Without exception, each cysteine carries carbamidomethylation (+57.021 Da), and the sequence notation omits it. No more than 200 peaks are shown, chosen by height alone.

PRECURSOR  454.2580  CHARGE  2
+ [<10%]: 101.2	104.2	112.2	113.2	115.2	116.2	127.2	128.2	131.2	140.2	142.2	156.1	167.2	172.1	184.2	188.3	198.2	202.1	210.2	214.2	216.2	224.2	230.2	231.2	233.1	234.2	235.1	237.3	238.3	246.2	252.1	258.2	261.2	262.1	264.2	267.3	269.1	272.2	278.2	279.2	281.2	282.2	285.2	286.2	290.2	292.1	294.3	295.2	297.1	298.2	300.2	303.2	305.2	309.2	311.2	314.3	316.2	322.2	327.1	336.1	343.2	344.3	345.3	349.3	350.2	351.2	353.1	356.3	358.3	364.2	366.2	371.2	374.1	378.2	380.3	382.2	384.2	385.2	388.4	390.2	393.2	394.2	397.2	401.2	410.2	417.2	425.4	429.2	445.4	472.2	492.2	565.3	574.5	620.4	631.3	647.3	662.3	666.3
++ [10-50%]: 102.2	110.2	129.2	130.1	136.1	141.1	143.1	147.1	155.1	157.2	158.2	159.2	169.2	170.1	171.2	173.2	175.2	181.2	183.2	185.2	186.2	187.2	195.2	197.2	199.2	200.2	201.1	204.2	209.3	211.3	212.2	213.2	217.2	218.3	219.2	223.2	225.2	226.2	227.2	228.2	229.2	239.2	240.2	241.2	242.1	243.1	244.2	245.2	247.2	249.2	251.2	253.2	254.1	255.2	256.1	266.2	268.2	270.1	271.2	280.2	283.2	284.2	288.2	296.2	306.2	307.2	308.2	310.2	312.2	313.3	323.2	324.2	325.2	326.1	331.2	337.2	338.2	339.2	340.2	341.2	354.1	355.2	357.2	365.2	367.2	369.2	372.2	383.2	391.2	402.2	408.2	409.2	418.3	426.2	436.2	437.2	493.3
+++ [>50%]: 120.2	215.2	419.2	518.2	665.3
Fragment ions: imm F 120.2, y1 175.2, a2 215.2, b2-H2O 225.2, b2 243.1, y2 288.2, b3-H2O 372.2, b3 390.2, y3 419.2, y4 518.2, b5 620.4, y5 665.3, y5 13C 666.3
Ranking:
* ELFVMLR 0.99
Formula: C42H70N10O10S | Calculated mass: 906.4997 Da | Matched intensity: 19% | Cleavages seen: 5 of 6 | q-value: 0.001 | Measured neutral mass: 906.501 Da

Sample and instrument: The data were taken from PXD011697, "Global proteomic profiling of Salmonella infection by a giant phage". Organism of origin: Salmonella phage SPN3US. Sample conditions: material: cells; medium: M9CA medium with glucose. Proteins were subjected to digestion with trypsin. What were the spectra measured on? Orbitrap Fusion Lumos. Fragment tolerance: 0.5 m/z.